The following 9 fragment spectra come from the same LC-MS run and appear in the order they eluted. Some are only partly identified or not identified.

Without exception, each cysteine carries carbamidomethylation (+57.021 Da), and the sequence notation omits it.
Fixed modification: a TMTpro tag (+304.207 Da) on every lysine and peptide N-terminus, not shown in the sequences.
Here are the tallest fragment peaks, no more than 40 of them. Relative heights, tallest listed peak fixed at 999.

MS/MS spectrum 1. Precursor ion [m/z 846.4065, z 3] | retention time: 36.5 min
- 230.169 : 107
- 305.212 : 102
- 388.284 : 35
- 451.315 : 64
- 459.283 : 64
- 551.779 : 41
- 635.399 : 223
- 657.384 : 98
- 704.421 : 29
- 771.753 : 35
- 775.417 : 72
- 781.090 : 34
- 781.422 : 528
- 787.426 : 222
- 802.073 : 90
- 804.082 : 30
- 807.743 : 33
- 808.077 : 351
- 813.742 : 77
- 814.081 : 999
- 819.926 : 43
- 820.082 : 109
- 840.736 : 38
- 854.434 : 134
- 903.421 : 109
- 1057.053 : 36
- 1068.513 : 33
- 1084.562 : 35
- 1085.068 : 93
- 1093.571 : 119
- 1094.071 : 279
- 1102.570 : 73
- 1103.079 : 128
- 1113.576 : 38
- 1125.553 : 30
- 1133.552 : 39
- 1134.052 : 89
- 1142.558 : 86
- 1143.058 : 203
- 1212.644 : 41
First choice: PGVIPS(+79.97)ESNGLSRGS(+79.97)PSK (confidence 30%); alternatively PGVIPSES(+79.97)NGLSRGS(+79.97)PSK (confidence 10%)
Same sequence; the site is what is uncertain.
Fragment assignments under the best match:
- 230.169 : 107 none
- 305.212 : 102 intact tag
- 388.284 : 35 none
- 451.315 : 64 y1
- 459.283 : 64 b2
- 551.779 : 41 y7^2
- 635.399 : 223 y3
- 657.384 : 98 none
- 704.421 : 29 y4-H3PO4
- 771.753 : 35 none
- 775.417 : 72 none
- 781.090 : 34 none
- 781.422 : 528 none
- 787.426 : 222 none
- 802.073 : 90 none
- 804.082 : 30 none
- 807.743 : 33 none
- 808.077 : 351 none
- 813.742 : 77 none
- 814.081 : 999 none
- 819.926 : 43 none
- 820.082 : 109 none
- 840.736 : 38 precursor-NH3^3
- 854.434 : 134 none
- 903.421 : 109 none
- 1057.053 : 36 none
- 1068.513 : 33 y17^2
- 1084.562 : 35 y7-H2O
- 1085.068 : 93 none
- 1093.571 : 119 none
- 1094.071 : 279 none
- 1102.570 : 73 y7
- 1103.079 : 128 none
- 1113.576 : 38 none
- 1125.553 : 30 none
- 1133.552 : 39 b8-H2O
- 1134.052 : 89 none
- 1142.558 : 86 none
- 1143.058 : 203 none
- 1212.644 : 41 none

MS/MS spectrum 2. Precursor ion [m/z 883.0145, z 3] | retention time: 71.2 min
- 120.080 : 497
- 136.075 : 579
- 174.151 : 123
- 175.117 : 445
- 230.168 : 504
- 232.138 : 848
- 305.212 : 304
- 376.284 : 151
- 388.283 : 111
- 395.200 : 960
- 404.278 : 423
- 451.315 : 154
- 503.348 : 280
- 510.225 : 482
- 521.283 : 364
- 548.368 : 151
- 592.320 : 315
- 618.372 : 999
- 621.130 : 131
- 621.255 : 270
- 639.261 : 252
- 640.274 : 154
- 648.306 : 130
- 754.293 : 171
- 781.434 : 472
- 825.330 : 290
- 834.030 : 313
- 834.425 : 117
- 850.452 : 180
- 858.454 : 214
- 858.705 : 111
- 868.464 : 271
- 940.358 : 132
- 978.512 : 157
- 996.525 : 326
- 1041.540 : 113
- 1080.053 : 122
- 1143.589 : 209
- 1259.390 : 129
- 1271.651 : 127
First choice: none found

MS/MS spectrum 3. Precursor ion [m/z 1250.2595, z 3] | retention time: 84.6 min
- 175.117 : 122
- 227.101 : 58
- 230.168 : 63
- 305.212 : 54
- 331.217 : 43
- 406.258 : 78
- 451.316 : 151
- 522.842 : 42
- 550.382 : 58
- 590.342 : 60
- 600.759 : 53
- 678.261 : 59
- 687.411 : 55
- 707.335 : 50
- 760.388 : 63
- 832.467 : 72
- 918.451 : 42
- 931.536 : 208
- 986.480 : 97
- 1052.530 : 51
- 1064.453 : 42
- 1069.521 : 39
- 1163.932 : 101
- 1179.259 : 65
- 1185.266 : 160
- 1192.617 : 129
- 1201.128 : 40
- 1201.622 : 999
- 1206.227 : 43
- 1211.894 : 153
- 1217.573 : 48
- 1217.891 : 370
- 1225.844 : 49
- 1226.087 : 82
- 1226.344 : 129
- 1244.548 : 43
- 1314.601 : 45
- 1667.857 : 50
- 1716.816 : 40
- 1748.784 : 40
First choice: unknown

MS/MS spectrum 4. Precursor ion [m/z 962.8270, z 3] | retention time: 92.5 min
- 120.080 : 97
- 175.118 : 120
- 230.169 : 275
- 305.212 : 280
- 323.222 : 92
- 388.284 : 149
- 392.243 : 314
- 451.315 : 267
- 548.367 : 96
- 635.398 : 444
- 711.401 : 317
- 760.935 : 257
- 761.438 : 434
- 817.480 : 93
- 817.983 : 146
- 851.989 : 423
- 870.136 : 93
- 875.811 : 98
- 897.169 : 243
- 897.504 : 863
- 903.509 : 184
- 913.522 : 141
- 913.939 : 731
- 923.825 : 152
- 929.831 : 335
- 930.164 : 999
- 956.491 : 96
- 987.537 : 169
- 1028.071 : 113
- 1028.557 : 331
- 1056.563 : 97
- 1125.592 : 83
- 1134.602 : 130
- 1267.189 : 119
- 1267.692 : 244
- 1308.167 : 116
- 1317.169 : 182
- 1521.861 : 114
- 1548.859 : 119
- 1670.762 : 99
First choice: unassigned

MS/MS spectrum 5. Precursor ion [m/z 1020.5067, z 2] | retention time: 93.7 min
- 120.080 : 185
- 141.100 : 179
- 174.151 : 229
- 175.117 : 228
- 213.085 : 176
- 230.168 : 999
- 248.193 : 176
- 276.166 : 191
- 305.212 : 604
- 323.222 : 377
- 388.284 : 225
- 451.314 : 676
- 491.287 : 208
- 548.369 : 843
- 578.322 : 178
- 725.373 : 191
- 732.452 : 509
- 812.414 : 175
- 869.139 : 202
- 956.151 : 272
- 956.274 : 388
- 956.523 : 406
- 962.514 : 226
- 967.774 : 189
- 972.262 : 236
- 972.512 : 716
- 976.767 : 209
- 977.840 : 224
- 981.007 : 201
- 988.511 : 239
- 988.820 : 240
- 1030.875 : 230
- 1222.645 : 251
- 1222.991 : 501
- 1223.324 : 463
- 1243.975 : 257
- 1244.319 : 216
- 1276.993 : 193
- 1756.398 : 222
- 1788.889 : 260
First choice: no peptide assigned

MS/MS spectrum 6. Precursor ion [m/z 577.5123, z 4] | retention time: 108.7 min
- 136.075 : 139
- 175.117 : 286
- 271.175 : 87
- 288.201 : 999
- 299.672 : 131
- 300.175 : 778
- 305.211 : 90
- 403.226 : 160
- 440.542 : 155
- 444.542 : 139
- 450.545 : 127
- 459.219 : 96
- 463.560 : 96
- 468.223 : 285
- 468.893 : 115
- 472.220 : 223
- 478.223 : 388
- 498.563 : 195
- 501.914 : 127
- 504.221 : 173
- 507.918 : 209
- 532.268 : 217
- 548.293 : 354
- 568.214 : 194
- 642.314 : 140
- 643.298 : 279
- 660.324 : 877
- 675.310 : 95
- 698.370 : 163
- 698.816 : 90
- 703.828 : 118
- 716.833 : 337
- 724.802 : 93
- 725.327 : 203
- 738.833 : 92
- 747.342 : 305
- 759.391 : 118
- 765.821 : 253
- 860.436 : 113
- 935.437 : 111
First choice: not identified

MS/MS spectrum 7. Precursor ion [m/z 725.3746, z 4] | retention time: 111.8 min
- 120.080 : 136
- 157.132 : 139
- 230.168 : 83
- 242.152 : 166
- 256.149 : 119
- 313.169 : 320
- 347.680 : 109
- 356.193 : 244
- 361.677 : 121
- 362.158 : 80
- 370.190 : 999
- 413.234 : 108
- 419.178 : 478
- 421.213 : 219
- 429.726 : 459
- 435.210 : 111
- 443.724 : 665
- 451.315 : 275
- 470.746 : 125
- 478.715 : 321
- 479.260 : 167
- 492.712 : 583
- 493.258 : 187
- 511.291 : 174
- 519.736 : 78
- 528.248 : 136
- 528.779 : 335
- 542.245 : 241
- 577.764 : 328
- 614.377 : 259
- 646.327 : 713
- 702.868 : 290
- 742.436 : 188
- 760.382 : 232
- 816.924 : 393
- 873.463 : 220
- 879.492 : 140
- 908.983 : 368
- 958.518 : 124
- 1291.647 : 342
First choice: no reliable match

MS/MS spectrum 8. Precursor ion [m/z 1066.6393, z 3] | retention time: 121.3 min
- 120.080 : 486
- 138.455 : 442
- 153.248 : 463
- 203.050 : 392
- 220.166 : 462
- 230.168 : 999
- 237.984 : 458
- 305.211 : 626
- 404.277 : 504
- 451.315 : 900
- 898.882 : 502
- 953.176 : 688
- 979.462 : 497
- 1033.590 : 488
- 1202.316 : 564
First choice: no peptide assigned

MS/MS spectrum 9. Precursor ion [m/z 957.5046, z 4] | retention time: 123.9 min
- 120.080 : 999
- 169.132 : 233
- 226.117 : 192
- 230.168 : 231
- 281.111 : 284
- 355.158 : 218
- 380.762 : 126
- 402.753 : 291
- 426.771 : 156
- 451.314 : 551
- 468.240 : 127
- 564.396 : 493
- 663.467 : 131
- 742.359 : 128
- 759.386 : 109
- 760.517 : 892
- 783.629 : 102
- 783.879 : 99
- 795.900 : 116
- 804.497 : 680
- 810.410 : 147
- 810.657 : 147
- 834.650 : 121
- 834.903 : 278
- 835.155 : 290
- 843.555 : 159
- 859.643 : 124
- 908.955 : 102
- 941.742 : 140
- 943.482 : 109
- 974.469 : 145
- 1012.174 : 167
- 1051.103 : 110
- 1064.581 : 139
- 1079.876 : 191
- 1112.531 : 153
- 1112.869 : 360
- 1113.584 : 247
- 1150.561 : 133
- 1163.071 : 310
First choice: FRLT(+79.97)PPS(+79.97)PVRSEPQPAVPQELEM(+15.99)PVLK (confidence 65%); alternatively FRLT(+79.97)PPSPVRS(+79.97)EPQPAVPQELEM(+15.99)PVLK (confidence 20%)
Same sequence; the site is what is uncertain.
Fragment assignments under the best match:
- 120.080 : 999 immonium F
- 169.132 : 233 none
- 226.117 : 192 internal PQ
- 230.168 : 231 none
- 281.111 : 284 none
- 355.158 : 218 internal EPQ
- 380.762 : 126 y4^2
- 402.753 : 291 b4-H3PO4^2
- 426.771 : 156 none
- 451.314 : 551 y1
- 468.240 : 127 internal PQEL
- 564.396 : 493 y2
- 663.467 : 131 y3
- 742.359 : 128 b16^3
- 759.386 : 109 none
- 760.517 : 892 y4
- 783.629 : 102 none
- 783.879 : 99 none
- 795.900 : 116 none
- 804.497 : 680 b4-H3PO4
- 810.410 : 147 none
- 810.657 : 147 none
- 834.650 : 121 none
- 834.903 : 278 none
- 835.155 : 290 none
- 843.555 : 159 y5-CH4SO
- 859.643 : 124 none
- 908.955 : 102 none
- 941.742 : 140 none
- 943.482 : 109 y22^3
- 974.469 : 145 none
- 1012.174 : 167 none
- 1051.103 : 110 none
- 1064.581 : 139 none
- 1079.876 : 191 none
- 1112.531 : 153 none
- 1112.869 : 360 none
- 1113.584 : 247 b17-H3PO4^2
- 1150.561 : 133 none
- 1163.071 : 310 none

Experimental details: Species listed for the study: Homo sapiens and Bos taurus. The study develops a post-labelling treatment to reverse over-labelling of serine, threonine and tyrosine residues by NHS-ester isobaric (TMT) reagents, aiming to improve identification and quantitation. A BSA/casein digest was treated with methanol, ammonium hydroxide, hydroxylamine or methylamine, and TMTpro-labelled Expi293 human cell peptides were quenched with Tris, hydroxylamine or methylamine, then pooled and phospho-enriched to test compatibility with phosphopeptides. Sample conditions: strain: Expi293; material: cell line tryptic peptides; treatment: pooled quench conditions; extract: phosphopeptide enriched (Zr IMAC); pooled channels: Tris, hydroxylamine, methylamine quench. The protein sample was treated with trypsin for digestion. Mass spectrometer Orbitrap Ascend, fragmentation HCD.